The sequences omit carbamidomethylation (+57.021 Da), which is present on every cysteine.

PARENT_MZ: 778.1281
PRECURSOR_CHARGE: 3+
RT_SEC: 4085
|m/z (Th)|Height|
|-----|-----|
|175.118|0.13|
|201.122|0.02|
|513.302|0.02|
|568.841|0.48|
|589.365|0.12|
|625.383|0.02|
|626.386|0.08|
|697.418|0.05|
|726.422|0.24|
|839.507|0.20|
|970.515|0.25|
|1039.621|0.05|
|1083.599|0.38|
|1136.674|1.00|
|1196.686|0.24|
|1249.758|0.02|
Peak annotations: [(175.118, "y(1)+"), (589.365, "y(5)+"), (726.422, "y(6)+"), (839.507, "y(7)+"), (1039.621, "y(9)+"), (1136.674, "y(10)+"), (568.841, "y(10)++"), (1249.758, "y(11)+"), (625.383, "y(11)++"), (513.302, "b(5)+"), (626.386, "b(6)+"), (697.418, "b(7)+"), (970.515, "b(10)+"), (1083.599, "b(11)+"), (1196.686, "b(12)+"), (201.122, "int TV")]
Putative peptide: KAAELLASEGLLPTVLHTSLLR (secure, 99%)
Modified residues: none
Chemical formula: C105H182N28O31
Matched intensity: 100%
Bonds covered: 11 of 21
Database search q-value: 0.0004
Residues whose order the peaks leave open: K1-L5, S8-G10, T14-V15, T18-L21

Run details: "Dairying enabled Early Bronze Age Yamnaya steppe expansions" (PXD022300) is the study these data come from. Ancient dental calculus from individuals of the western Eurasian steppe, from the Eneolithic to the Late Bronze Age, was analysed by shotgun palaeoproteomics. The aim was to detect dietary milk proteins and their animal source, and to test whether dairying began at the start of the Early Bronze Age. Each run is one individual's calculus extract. Recorded for this sample: organism: Homo sapiens; material: dental calculus (ancient). Proteolysis was carried out with trypsin. Instrument of acquisition: Q Exactive HF.